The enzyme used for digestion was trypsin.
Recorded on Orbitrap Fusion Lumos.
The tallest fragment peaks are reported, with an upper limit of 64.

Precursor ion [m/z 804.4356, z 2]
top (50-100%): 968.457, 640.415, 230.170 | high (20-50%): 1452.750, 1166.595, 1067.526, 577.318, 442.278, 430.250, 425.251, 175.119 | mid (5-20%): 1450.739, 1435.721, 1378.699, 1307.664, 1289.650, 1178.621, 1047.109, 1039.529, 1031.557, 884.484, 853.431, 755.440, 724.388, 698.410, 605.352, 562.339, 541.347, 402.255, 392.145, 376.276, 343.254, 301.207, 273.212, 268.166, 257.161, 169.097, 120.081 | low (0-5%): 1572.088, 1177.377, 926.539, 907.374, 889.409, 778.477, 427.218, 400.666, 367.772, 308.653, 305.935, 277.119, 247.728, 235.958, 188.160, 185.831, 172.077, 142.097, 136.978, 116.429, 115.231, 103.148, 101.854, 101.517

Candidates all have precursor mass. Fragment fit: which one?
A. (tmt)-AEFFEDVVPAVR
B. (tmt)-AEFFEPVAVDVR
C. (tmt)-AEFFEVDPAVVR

(tmt)-AEFFEDVVPAVR, option A.

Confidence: secure
Fragment annotation:
- b6, 968.457
- intact tag, 230.170
- y6, 640.415
- b7, 1067.526
- b2, 430.250
- y4, 442.278
- y1, 175.119
- b8, 1166.595
- y4-NH3, 425.251
- b3, 577.318
- y7, 755.440
- b1, 301.207
- y10, 1178.621
- b4, 724.388
- a1, 273.212
- y9, 1031.557
- a2, 402.255
- int(PA), 169.097
- y11, 1307.664
- b5, 853.431
- y2-NH3, 257.161
- int(FED), 392.145
- y5, 541.347
- int(VPA), 268.166
- y8, 884.484
- a7, 1039.529
- imm(F), 120.081
- y11-H2O, 1289.650
- int(EF), 277.119